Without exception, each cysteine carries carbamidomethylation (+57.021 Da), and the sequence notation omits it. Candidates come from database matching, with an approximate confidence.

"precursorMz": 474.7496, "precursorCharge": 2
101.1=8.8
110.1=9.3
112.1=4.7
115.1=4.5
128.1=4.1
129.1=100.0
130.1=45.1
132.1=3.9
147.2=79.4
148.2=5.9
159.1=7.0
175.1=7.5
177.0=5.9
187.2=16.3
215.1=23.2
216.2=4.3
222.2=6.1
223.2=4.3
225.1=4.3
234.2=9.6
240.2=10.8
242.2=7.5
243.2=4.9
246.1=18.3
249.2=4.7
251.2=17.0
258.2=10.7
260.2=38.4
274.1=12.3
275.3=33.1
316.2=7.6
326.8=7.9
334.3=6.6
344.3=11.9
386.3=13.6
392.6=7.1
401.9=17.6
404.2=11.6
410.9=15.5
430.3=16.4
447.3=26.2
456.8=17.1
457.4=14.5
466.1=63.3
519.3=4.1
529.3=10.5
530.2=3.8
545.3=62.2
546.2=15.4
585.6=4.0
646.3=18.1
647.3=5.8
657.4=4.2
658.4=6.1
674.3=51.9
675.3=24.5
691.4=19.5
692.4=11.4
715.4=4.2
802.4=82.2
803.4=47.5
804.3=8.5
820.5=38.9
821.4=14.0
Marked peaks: 147.2: y1; 275.3: y2; 404.2: y3; 519.3: y4; 260.2: y4^2+; 274.1: b2; 430.3: b3; 545.3: b4; 674.3: b5; 802.4: b6; 401.9: b6^2+; 129.1: y1-H2O; 258.2: y2-NH3; 386.3: y3-H2O; 658.4: y5-NH3; 246.1: a2; 646.3: a5; 466.1: parent-H2O^2+; 159.1: immonium W; 546.2: b4 isotope; 803.4: b6 isotope
Best hit: SWRDEKK (98%)
Elemental formula: C41H65N13O13
Calculated monoisotopic mass: 947.4825 Da
Error: +2.3 ppm
Cleavages seen: 5 of 6

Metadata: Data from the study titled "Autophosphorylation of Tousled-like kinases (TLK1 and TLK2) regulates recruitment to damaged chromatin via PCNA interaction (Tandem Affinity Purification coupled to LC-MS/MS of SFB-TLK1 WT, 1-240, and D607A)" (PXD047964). The sample was taken from Homo sapiens. The sample: strain: HEK293T; material: cells; treatment: tandem affinity purification with SFB-TLK1 bait; extract: streptavidin and S-protein affinity purified complexes. Digest: trypsin. Which instrument? Orbitrap Fusion Lumos. MS2 resolution: low (0.5 m/z tolerance).